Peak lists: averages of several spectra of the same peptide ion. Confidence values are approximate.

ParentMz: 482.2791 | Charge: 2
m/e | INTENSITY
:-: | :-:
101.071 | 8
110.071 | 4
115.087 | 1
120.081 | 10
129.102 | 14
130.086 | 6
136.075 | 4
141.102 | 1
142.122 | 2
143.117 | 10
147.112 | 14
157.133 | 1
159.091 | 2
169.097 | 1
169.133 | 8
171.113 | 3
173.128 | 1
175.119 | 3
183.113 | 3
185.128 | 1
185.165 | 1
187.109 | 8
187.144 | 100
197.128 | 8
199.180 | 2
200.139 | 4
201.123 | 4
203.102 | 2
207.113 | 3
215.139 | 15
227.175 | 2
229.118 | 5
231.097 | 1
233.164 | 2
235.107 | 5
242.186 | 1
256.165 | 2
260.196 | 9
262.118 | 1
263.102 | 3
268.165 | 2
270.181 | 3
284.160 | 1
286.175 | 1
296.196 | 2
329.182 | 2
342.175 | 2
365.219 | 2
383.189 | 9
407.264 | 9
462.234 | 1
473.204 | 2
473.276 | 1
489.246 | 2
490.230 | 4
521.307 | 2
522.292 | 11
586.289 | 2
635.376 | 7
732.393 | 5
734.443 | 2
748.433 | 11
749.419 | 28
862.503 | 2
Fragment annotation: [(147.112, "y1 +K"), (260.196, "y2 +I"), (407.264, "y3 +F"), (522.292, "y4 +N(+0.98)"), (635.376, "y5 +L"), (749.419, "y6 +N"), (862.503, "y7 +L"), (215.139, "b2 +TL"), (329.182, "b3 +N"), (129.102, "y1-H2O"), (130.086, "y1-NH3"), (242.186, "y2-H2O"), (732.393, "y6-NH3"), (197.128, "b2-H2O"), (187.144, "a2"), (473.276, "prec-H2O 2+"), (201.123, "internal LN(+0.98)-CO"), (229.118, "internal LN(+0.98)"), (235.107, "internal N(+0.98)F-CO"), (263.102, "internal N(+0.98)F"), (490.230, "internal NLN(+0.98)F"), (120.081, "immonium F")]
Candidates:
1. TLNLN(+0.98)FIK	0.99
Elemental formula: C45H74N10O13 | Matched intensity: 68% | Protein: Bifunctional purine biosynthesis protein PurH (purH, P15639) | Species: Escherichia coli | Order taken from the database: none

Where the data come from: Source organism: Escherichia coli. Precursors were fragmented using HCD.